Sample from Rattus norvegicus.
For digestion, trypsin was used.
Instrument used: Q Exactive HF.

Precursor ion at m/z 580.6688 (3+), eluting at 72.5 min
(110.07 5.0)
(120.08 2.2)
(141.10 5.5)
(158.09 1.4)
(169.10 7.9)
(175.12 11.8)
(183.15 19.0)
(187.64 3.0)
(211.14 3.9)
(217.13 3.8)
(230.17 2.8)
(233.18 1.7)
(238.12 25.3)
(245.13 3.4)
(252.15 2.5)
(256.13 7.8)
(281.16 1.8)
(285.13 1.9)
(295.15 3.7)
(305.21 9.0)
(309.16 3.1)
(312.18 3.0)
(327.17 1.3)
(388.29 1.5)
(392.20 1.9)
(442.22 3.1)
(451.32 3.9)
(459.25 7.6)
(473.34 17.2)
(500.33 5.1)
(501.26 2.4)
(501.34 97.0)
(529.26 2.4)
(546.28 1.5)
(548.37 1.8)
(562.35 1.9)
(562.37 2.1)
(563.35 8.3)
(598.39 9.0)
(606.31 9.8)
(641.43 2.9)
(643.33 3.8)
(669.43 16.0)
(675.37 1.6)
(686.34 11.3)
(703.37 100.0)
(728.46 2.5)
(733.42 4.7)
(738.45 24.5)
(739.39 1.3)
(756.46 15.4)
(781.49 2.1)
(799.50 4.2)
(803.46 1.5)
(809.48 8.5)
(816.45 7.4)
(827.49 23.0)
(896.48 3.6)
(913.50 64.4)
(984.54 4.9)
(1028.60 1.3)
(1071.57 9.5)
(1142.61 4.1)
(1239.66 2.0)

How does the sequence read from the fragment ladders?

Precursor: m/z 580.6688; charge: 3+; neutral mass: 1738.985 Da.

y series (read from the C-terminus; start 19.018, water plus a proton):
y1 175.12: +156.10 = R
y2 312.18: +137.06 = H
y3 459.25: +147.07 = F
y4 606.31: +147.06 = F
y5 703.37: +97.06 = P
y6 816.45: +113.08 = L/I
y7 913.50: +97.05 = P
y8 984.54: +71.04 = A
y9 1071.57: +87.03 = S
y10 1142.61: +71.04 = A
y11 1239.66: +97.05 = P
MH+ minus the last y ion: 500.33 = a gap that fits P + V, after taking off the terminal +304.21 (order open)

b series, N-terminal end first, starting from the mass of a proton (1.007):
b2 501.34: +500.33 = a gap that fits P + V, after taking off the terminal +304.21 (order open)
b3 598.39: +97.05 = P
b4 669.43: +71.04 = A
b5 756.46: +87.03 = S
b6 827.49: +71.03 = A

The steps fix <gap 500.33>PASAPLPFFHR, where a mass stands for residues that they leave open. Leu and Ile weigh the same, so both are written L.

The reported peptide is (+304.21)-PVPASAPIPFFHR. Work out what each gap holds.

500.33: (+304.21)-PV, 500.328 by calculation
The peptide's calculated mass is 1738.984 Da.

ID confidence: near certain
Peak annotations: 703.37 y5; 501.34 b2; 913.50 y7; 238.12 PAS-H2O internal; 738.45 b5-H2O; 827.49 b6; 183.15 PI-CO internal; 473.34 a2; 669.43 b4; 756.46 b5; 175.12 y1; 686.34 y5-NH3; 606.31 y4; 1071.57 y9; 305.21 whole tag; 598.39 b3; 809.48 b6-H2O; 169.10 PA internal; 256.13 PAS internal; 459.25 y3; 816.45 y6; 141.10 PA-CO internal; 110.07 H immonium; 984.54 y8; 799.50 a6; 1142.61 y10; 211.14 PI internal; 217.13 PF-CO internal; 295.15 y2-NH3; 896.48 y7-NH3; 245.13 PF internal; 442.22 y3-NH3; 312.18 y2; 641.43 a4; 728.46 a5; 529.26 PFFH internal; 120.08 F immonium; 1239.66 y11; 392.20 PFF internal; 285.13 FH internal; 158.09 y1-NH3; 327.17 PASA internal; 739.39 PIPFFH internal